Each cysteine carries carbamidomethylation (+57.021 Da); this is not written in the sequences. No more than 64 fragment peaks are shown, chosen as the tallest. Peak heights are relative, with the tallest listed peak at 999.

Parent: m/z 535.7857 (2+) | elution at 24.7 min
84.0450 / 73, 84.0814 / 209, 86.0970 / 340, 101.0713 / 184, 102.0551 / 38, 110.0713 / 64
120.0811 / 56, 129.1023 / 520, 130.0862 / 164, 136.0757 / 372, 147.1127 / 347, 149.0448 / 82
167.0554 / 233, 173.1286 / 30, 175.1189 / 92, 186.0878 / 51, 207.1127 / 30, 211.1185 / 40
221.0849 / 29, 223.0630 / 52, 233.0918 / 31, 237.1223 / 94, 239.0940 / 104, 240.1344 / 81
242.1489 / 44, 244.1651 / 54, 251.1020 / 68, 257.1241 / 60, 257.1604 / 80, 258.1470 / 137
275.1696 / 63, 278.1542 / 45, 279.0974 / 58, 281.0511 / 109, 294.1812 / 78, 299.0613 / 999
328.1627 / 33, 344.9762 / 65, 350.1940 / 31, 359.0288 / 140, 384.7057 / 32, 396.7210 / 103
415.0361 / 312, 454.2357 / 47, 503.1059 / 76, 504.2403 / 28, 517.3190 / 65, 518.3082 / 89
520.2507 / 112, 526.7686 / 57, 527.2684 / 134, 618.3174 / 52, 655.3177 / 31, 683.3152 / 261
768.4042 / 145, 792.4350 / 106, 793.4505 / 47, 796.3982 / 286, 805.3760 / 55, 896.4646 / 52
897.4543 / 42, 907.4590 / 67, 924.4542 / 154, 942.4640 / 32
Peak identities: 147.1127 is y1 +K; 275.1696 is y2 +Q; 520.2507 is b4; 683.3152 is b5 +Y; 796.3982 is b6 +L; 924.4542 is b7 +Q; 129.1023 is y1-H2O; 130.0862 is y1-NH3; 257.1604 is y2-H2O; 258.1470 is y2-NH3; 211.1185 is b2-NH3; 655.3177 is a5; 768.4042 is a6; 896.4646 is a7; 527.2684 is prec-NH3^2; 84.0450 is imm(E-H2O); 84.0814 is imm(K-NH3); 86.0970 is imm(L/I); 101.0713 is imm(Q); 102.0551 is imm(E); 136.0757 is imm(Y)
Proposed peptides:
  ARYEYLQK [0.95]
PTMs: none
Chemical formula: C49H75N13O14
Monoisotopic mass: 1069.5556 Da
Precursor mass error: +1.1 ppm
Share of listed intensity explained: 48%
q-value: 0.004
Measured neutral mass: 1069.557 Da
Termini: one end was not made by the enzyme
Residues the ladder does not order: A1-E4

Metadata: Proteins were subjected to digestion with trypsin.